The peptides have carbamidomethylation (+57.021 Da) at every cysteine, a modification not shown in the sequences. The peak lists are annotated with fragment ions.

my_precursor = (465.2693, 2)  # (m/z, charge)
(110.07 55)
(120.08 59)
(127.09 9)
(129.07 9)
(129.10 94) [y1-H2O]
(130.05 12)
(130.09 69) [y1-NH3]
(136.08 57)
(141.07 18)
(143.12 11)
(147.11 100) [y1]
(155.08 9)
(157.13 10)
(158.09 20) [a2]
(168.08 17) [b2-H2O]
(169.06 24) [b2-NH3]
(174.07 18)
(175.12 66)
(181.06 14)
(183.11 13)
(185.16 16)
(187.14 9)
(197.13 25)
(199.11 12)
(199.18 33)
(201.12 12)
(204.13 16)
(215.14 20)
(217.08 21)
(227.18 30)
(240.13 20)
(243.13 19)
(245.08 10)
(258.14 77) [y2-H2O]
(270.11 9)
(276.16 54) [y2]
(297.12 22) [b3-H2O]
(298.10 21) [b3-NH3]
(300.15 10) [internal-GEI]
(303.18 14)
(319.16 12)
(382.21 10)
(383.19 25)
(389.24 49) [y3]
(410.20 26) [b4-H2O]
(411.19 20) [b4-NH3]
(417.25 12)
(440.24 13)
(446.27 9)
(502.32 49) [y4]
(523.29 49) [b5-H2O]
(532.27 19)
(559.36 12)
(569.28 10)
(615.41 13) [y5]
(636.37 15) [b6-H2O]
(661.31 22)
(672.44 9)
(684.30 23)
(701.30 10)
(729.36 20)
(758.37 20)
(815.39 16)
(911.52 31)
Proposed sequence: QGEILLEK
Posterior probability: 99%
Elemental formula: C41H72N10O14 | Precursor mass error: +1.2 ppm | Cleavages seen: 5 of 7 | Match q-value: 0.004

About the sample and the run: The study's record names Spodoptera frugiperda and Trichoplusia ni. Experimental condition: strain: Sf21; material: cells; extract: tryptic peptides, high pH reversed-phase prefractionated; method: MaxQuant Andromeda peak list, HCD FTMS. The peptides come from proteins digested with trypsin. Charge deconvolution was applied to those fragments whose charge was readable.